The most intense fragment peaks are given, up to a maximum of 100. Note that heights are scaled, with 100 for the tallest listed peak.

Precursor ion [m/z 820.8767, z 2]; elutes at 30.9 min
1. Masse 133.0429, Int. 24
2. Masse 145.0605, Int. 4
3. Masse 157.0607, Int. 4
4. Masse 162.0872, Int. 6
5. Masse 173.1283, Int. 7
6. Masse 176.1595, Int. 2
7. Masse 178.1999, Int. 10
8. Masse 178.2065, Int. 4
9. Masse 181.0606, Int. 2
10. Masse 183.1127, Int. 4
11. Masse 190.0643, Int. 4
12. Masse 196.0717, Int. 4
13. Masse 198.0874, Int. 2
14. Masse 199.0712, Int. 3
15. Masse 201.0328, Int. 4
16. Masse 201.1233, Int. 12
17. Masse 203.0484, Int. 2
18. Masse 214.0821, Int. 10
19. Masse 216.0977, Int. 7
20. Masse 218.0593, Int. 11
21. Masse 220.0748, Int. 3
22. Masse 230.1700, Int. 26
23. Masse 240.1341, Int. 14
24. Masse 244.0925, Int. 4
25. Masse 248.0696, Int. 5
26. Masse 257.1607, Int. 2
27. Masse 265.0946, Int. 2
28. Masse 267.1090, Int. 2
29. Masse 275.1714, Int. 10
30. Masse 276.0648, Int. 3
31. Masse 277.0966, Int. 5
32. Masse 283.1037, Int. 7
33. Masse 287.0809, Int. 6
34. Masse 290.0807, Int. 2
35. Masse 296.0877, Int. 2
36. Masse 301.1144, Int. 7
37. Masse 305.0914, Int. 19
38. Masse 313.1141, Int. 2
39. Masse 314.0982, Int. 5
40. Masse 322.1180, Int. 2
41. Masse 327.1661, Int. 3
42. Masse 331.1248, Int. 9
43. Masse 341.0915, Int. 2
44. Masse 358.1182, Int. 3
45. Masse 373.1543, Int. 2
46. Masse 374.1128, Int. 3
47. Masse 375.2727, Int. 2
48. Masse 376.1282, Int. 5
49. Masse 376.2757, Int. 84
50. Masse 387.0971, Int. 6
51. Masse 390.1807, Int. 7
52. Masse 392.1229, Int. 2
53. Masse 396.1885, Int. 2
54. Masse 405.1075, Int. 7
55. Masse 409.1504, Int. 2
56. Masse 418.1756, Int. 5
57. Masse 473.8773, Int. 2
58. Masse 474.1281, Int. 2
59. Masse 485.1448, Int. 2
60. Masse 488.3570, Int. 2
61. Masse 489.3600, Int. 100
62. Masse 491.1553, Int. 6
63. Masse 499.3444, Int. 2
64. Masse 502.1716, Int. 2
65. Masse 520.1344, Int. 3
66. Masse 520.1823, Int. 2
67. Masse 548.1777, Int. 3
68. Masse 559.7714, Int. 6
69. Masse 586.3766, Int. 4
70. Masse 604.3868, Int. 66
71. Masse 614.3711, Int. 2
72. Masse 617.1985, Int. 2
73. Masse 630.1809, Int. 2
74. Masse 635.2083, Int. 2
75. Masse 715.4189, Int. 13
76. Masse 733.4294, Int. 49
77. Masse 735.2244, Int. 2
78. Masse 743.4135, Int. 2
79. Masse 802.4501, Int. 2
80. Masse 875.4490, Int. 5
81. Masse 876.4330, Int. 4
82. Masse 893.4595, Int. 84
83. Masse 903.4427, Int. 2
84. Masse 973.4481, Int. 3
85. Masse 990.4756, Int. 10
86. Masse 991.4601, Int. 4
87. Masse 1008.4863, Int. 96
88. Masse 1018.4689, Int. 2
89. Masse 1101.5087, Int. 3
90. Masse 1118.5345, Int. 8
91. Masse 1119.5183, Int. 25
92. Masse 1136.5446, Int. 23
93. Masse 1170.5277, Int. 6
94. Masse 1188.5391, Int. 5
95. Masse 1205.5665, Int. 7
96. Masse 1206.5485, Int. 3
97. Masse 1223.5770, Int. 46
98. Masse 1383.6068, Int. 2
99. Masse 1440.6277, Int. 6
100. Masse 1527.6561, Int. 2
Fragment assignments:
376.2757: y1 +K[TMT6plex]
489.3600: y2 +L
604.3868: y3 +D
733.4294: y4 +E
893.4595: y5 +C[Carbamidomethyl]
1008.4863: y6 +D
1136.5446: y7 +Q
1223.5770: y8 +S
1383.6068: y9 +C[Carbamidomethyl]
1440.6277: y10 +G
1527.6561: y11 +S
201.1233: b2 +LS
418.1756: b4 +GC[Carbamidomethyl]
586.3766: y3-H2O
715.4189: y4-H2O
875.4490: y5-H2O
876.4330: y5-NH3
990.4756: y6-H2O
991.4601: y6-NH3
1118.5345: y7-H2O
1119.5183: y7-NH3
559.7714: y7-H2O++
1205.5665: y8-H2O
1206.5485: y8-NH3
183.1127: b2-H2O
240.1341: b3-H2O
173.1283: a2
390.1807: a4
145.0605: int SG
190.0643: int GC[Carbamidomethyl]-CO
198.0874: int SQ-H2O
216.0977: int SQ
218.0593: int GC[Carbamidomethyl]
220.0748: int C[Carbamidomethyl]S-CO
244.0925: int QD
248.0696: int C[Carbamidomethyl]S
276.0648: int DC[Carbamidomethyl]
287.0809: int SGC[Carbamidomethyl]-H2O
290.0807: int C[Carbamidomethyl]E
305.0914: int SGC[Carbamidomethyl]
313.1141: int SQD-H2O
331.1248: int SQD
358.1182: int C[Carbamidomethyl]SQ-H2O
376.1282: int C[Carbamidomethyl]SQ
387.0971: int DC[Carbamidomethyl]E-H2O
392.1229: int SGC[Carbamidomethyl]S
405.1075: int DC[Carbamidomethyl]E
491.1553: int C[Carbamidomethyl]SQD
520.1344: int DC[Carbamidomethyl]ED
133.0429: immonium C(cam)
230.1700: intact tag
Peptide: LSGC[Carbamidomethyl]SQDC[Carbamidomethyl]EDLK[TMT6plex]
Est. probability: 0.99
PTMs: carbamidomethylation on C4, carbamidomethylation on C8 and a TMT 6/10/11-plex tag on K12
Formula: C62[13C]4H110N17[15N]O26S2
Precursor mass error: +0.2 ppm
Intensity explained: 84%
Bond coverage: 11 of 11
Protein: Prolow-density lipoprotein receptor-related protein 1 (Lrp1, Q91ZX7)
Residues: 2950-2961
Species: Mus musculus
Observed mass: 1639.739 Da

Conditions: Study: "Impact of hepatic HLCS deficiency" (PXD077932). Sample species: Mus musculus. Sample conditions: run type: fraction series; material: liver; genotype: Hlcs floxed; time: 24 h fasted; tmt mix: eGFP-injected control and iCre-injected Hlcs liver knockout; fraction: 14. Enzyme: trypsin. MS2 spectra: HCD, acquired on Orbitrap Fusion Lumos.